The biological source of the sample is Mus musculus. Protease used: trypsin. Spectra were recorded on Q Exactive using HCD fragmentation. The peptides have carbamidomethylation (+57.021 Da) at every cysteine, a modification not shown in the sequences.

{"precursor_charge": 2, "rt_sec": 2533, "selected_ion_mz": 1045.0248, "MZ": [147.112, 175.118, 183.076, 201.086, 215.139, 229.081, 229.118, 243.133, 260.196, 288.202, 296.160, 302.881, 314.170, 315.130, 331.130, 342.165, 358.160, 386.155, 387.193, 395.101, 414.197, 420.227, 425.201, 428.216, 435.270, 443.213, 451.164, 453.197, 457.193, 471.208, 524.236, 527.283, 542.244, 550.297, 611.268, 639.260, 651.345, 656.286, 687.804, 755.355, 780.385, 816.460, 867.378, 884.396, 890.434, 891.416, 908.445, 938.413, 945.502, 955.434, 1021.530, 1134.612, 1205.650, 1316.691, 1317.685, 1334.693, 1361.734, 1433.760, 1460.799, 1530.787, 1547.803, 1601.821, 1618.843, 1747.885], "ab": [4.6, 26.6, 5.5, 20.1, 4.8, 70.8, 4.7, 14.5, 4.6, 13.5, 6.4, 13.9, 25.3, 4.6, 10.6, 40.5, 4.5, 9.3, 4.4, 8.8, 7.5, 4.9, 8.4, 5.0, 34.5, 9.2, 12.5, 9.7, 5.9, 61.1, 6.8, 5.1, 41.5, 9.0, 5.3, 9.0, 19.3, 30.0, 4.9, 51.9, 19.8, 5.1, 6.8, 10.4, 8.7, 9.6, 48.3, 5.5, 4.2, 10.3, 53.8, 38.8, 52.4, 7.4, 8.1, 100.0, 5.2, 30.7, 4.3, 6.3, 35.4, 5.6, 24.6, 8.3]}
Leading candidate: (+26.02)-SDLEANVEALIQETDFLR (probable)
Theoretical neutral mass: 2088.0375 Da | Bond coverage: 16 of 17 | Order not shown by the fragments: S1-D2
Fragment ions:
ion	m/z
y1	175.118
a2	201.086
int LE-CO	215.139
b2	229.081
int DL	229.118
int LE	243.133
y2	288.202
a3	314.170
int EAN	315.130
b3	342.165
int DLE	358.160
int EANV	414.197
int LEAN	428.216
y3	435.270
a4	443.213
b4-H2O	453.197
b4	471.208
b5-H2O	524.236
b5	542.244
y4	550.297
b6-NH3	639.260
y5	651.345
b6	656.286
b7	755.355
y6	780.385
b8-NH3	867.378
b8	884.396
y7-H2O	890.434
y7-NH3	891.416
y7	908.445
b9-NH3	938.413
b9	955.434
y8	1021.530
y9	1134.612
y10	1205.650
y11-H2O	1316.691
y11-H2O isotope	1317.685
y11	1334.693
y12	1433.760
y13-NH3	1530.787
y13	1547.803
y14-NH3	1601.821
y14	1618.843
y15	1747.885